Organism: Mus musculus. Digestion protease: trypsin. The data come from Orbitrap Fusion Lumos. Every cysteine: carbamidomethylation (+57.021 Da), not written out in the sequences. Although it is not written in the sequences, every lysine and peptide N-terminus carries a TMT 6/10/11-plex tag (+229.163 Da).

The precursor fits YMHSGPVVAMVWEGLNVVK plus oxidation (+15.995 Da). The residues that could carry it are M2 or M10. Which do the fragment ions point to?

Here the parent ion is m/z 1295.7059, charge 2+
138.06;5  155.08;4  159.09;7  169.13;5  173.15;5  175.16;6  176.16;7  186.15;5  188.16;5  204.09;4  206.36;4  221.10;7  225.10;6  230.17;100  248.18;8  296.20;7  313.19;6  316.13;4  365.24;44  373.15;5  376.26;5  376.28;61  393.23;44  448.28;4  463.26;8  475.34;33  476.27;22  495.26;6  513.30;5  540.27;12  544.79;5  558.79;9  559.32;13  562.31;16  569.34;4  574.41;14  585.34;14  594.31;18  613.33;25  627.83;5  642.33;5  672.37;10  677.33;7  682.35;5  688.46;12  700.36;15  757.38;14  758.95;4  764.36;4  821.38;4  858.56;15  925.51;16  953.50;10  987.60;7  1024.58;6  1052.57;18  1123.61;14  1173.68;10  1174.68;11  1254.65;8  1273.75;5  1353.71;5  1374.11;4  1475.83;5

A modification at M2 accounts for b2 at 540.27, b9(2+) at 594.31 and b3 at 677.33, whereas one at M10 does not. M2 bears the modification, and the peptide is YM[+15.9949]HSGPVVAMVWEGLNVVK.

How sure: 99%
Peak assignments: y1 (376.28), y2 (475.34), y3 (574.41), y4 (688.46), y6 (858.56), y7 (987.60), y8 (1173.68), b1 (393.23), b2 (540.27), b3 (677.33), b4 (764.36), b5 (821.38), b9(2+) (594.31), b2-CH4SO (476.27), b3-CH4SO (613.33), b5-CH4SO (757.38), b7-CH4SO (953.50), b8-CH4SO (1052.57), b9-CH4SO (1123.61), b10-CH4SO (1254.65), b11-CH4SO (1353.71), b11-H2O(2+) (700.36), a1 (365.24), int PVV (296.20), int NVV (313.19), int WEG (373.15), immonium W (159.09), tag ion (230.17), y8 isotope (1174.68)